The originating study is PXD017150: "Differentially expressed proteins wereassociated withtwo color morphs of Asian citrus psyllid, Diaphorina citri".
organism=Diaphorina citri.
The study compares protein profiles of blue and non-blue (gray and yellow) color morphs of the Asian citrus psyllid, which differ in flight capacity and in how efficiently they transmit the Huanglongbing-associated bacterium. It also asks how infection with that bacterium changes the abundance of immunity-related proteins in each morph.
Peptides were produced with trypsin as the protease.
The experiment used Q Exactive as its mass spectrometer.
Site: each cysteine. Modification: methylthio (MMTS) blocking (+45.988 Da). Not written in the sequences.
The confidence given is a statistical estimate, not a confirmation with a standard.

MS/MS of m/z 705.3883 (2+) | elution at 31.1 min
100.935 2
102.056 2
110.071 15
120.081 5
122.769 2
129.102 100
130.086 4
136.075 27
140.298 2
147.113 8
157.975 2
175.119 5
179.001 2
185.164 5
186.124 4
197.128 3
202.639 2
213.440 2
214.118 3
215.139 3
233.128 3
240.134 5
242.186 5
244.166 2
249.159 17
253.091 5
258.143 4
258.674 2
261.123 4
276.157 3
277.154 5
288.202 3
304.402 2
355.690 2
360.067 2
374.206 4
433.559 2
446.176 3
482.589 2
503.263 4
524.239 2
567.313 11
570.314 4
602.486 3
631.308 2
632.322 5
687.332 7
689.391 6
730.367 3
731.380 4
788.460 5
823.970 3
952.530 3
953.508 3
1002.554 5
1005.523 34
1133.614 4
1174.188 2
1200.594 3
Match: YLKPYIEQVEK [0.98]
PTMs: none; Error: +1.3 ppm; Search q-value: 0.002; Protein: Cytochrome b-c1 complex subunit 7 (LOC103521458, A0A1S3DMZ0); Organism: Diaphorina citri
Interpreted peaks: y(1)-H2O at 129.102, y(8) at 1005.523, immonium Y at 136.075, a(2) at 249.159, y(9)²⁺ at 567.313, y(1) at 147.113, b(2) at 277.154, y(5) at 632.322, y(1)-NH3 at 130.086, y(8)²⁺ at 503.263, y(2)-H2O at 258.143, y(9) at 1133.614, internal-PYI at 374.206, y(2) at 276.157, internal-PYIEQ at 631.308, immonium E at 102.056